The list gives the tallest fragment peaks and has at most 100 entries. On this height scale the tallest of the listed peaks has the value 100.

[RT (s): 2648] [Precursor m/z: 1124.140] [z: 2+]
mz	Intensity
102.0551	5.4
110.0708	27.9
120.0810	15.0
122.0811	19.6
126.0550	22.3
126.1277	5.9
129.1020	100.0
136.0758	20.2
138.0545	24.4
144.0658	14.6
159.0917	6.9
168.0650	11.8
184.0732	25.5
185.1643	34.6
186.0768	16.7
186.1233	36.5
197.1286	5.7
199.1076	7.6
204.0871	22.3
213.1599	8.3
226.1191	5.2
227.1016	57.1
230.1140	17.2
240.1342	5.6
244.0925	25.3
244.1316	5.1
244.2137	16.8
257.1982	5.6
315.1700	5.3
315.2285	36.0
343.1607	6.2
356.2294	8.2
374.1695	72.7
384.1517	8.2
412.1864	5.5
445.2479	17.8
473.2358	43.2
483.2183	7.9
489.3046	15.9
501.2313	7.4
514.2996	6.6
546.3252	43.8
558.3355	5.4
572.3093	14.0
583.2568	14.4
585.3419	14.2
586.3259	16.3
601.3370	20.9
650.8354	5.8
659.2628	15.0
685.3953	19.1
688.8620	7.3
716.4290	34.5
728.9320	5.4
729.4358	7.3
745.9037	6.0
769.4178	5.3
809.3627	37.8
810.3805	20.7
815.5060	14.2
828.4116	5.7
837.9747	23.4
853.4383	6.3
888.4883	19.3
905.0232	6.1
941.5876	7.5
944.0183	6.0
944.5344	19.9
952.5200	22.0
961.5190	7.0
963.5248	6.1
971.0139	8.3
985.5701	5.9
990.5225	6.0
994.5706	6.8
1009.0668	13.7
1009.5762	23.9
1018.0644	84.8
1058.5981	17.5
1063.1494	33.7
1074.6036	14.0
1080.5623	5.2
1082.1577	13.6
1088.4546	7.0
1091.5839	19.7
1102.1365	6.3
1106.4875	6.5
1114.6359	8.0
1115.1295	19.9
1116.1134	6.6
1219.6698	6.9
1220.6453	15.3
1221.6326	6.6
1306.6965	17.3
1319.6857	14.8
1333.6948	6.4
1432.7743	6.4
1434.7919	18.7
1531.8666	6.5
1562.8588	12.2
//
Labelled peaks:
- 1018.0644: y18 2+
- 374.1695: PEF internal
- 546.3252: y5
- 185.1643: a2
- 716.4290: y7
- 1009.5762: y18-H2O 2+ 13C
- 601.3370: y11-H2O 2+
- 944.5344: y9
- 1115.1295: parent-H2O 2+
- 685.3953: b6
- 1434.7919: y13
- 1058.5981: b19 2+
- 1306.6965: y12
- 586.3259: b5
- 489.3046: y4
- 120.0810: imm. F
- 815.5060: y8
- 1074.6036: y19 2+
- 1009.0668: y18-H2O 2+
- 213.1599: b2
- 356.2294: GLGK internal
- 941.5876: b8
- 1219.6698: y11
- 994.5706: b18 2+
- 1531.8666: b13
- 1432.7743: b12
- 905.0232: y16 2+
- 985.5701: b18-H2O 2+
- 102.0551: imm. E
Peptide: VLPEFVKKSFQEVGLGKTQL
Match probability: 99%
Molecular formula: C105H171N25O29; Share of listed intensity explained: 35%; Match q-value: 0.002; From protein: Uncharacterized protein LOC103517373 isoform X1 (LOC103517373, A0A1S3DF03); Organism: Diaphorina citri; Precursor neutral mass: 2246.265 Da; Order taken from the database: P3-E4, F10-Q11, G14-L15, K17-T18

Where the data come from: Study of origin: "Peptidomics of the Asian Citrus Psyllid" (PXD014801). Sample species: Diaphorina citri. Peptides extracted with phenol, chloroform/methanol or TCA/acetone methods, separated by centrifugal ultrafiltration, desalted, and analysed by high-resolution LC-MS/MS on an Orbitrap Fusion Lumos. The peptides under study were measured in the absence of a protease digestion step. The spectra were recorded on Orbitrap Fusion Lumos.